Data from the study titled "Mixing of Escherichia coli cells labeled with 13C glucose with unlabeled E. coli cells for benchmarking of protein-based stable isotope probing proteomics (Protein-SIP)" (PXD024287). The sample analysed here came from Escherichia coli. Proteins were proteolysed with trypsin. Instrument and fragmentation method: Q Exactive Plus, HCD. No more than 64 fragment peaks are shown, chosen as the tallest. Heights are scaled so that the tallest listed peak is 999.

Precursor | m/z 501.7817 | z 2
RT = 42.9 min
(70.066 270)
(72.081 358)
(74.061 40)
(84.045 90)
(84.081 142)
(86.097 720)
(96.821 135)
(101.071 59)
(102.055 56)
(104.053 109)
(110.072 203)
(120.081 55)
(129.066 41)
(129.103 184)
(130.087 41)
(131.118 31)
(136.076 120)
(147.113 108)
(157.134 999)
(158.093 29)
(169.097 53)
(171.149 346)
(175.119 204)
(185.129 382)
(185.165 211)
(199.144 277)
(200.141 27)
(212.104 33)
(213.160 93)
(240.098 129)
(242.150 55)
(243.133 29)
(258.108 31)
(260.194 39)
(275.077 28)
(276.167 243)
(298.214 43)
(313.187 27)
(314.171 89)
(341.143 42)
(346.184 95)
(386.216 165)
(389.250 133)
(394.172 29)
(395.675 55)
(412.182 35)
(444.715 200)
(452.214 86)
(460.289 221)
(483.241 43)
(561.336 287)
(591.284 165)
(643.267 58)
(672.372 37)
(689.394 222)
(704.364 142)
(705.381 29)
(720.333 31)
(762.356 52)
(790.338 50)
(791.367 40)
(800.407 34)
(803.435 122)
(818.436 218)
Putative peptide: AIEQTAITR
Chance of being right: 99%
PTMs: none; Molecular formula: C42H75N13O15; Precursor mass error: -1.7 ppm; Intensity explained: 48%; Cleavages seen: 7 of 8; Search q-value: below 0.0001; Species: Escherichia coli; Precursor neutral mass: 1001.549 Da; Stretches of unproven order: A1-I2
Matched peaks: {"74.061": "immonium T", "84.045": "immonium E-H2O", "86.097": "immonium L/I", "101.071": "immonium Q", "102.055": "immonium E", "157.134": "a2", "158.093": "y1-NH3", "175.119": "y1", "185.129": "b2", "240.098": "internal EQ-H2O", "243.133": "internal IE", "258.108": "internal EQ", "276.167": "y2", "314.171": "b3", "389.250": "y3", "460.289": "y4", "561.336": "y5", "672.372": "y6-NH3", "689.394": "y6", "818.436": "y7"}